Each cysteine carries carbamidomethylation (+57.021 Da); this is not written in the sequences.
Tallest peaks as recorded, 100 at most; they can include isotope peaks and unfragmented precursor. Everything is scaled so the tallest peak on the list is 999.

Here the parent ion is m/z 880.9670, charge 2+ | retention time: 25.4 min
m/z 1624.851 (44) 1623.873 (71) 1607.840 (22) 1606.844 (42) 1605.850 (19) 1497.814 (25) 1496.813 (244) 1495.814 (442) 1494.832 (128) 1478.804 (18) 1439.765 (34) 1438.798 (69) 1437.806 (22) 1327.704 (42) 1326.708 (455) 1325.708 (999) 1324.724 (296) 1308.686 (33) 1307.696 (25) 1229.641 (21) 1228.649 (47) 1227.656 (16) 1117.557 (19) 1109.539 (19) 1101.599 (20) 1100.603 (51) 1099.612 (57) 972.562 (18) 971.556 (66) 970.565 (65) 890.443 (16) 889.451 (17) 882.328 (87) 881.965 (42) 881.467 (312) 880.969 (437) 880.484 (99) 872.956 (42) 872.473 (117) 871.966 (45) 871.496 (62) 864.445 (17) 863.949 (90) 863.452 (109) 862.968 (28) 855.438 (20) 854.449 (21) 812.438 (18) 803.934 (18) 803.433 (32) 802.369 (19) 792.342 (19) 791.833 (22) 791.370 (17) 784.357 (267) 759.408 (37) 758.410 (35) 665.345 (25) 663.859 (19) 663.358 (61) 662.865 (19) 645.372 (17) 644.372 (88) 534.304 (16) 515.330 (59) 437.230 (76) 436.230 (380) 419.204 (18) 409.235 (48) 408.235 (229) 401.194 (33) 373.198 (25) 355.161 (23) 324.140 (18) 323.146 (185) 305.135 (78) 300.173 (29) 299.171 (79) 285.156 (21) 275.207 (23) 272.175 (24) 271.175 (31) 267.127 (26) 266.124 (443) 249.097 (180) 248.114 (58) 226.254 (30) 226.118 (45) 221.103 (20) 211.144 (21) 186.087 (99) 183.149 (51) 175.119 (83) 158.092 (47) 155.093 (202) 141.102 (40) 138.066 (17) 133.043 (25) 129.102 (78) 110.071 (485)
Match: HQGLPQ(+0.98)EVLNENLLR
Confidence in the match: very strong, 98%
Other contenders: none
Mods: deamidation on Q6; Elemental formula: C76H125N23O25; Mass error: -1.3 ppm; Matched intensity: 73%; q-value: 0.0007; Source protein: Alpha-S1-casein (CSN1S1, P02662); Protein positions: 23-37; Species: Bos taurus; Measured neutral mass: 1759.919 Da
Annotation:
175.119 y1+
515.330 y4+
644.372 y5+
758.410 y6+
871.496 y7+
970.565 y8+
1099.612 y9+
1228.649 y10+
1325.708 y11+
663.358 y11++
1438.798 y12+
1495.814 y13+
1623.873 y14+
812.438 y14++
266.124 b2+
323.146 b3+
436.230 b4+
791.370 b7+
890.443 b8+
1117.557 b10+
158.092 y1-NH3+
271.175 y2-NH3+
1307.696 y11-H2O+
1308.686 y11-NH3+
1478.804 y13-NH3+
1605.850 y14-H2O+
1606.844 y14-NH3+
803.433 y14-H2O++
248.114 b2-H2O+
249.097 b2-NH3+
305.135 b3-H2O+
419.204 b4-NH3+
408.235 a4+
871.966 precursor-H2O++
880.969 precursor++
183.149 LP-CO internal
186.087 QG internal
211.144 LP internal
299.171 QGL internal
110.071 imm H
267.127 b2+ isotope
300.173 QGL internal isotope
409.235 a4+ isotope
437.230 b4+ isotope
645.372 y5+ isotope
663.859 y11++ isotope
803.934 y14-H2O++ isotope
881.467 precursor++ isotope
881.965 precursor++ 2nd isotope
1326.708 y11+ isotope
1327.704 y11+ 2nd isotope
1496.813 y13+ isotope
1497.814 y13+ 2nd isotope
1607.840 y14-NH3+ isotope

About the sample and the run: Sample source (organism): Homo sapiens. Recorded for this sample: material: ancient tooth. The proteins were cleaved with trypsin. Instrument of acquisition: Orbitrap Exploris 480.